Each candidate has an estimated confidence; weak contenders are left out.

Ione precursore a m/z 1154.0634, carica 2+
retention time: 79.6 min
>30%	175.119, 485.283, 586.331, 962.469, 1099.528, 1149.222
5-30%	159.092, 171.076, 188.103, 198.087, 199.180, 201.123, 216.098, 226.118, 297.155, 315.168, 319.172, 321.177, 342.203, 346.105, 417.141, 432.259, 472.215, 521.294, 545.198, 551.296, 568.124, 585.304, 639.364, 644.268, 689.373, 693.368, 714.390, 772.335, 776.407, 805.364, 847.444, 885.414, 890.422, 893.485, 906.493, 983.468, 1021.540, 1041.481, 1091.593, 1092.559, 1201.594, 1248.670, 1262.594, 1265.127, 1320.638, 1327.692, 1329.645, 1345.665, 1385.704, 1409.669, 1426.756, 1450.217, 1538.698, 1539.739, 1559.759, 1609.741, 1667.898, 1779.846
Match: LIDWGLAEFYHPGQEYNVR (near certain)
Modifications: none
Elemental formula: C108H151N27O30
Monoisotopic mass: 2306.1120 Da
Intensity explained: 31%
Bond coverage: 11 of 18
Observed mass: 2306.112 Da
Order not shown by the fragments: L1-D3, P12-E15, Y16-V18
Fragment annotation: 159.092 (Imm-W) | 175.119 (y1) | 199.180 (a2) | 342.203 (b3) | 551.296 (y4) | 585.304 (b5) | 890.422 (y15++) | 962.469 (y8) | 983.468 (y16++) | 1099.528 (y9) | 1262.594 (y10) | 1345.665 (b11) | 1409.669 (y11) | 1538.698 (y12) | 1609.741 (y13) | 1779.846 (y15)

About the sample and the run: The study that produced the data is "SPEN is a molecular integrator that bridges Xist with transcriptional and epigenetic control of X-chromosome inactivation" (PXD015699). The sample analysed here came from Mus musculus. Nuclear extracts from 50 million cells, sonication and Benzonase digestion, overnight GFP-trap magnetic agarose immunoprecipitation, five washes. The sample: material: nuclear extract; extract: GFP-trap immunoprecipitate. Digestion was done with trypsin. Which instrument and fragmentation? Q Exactive HF-X and HCD.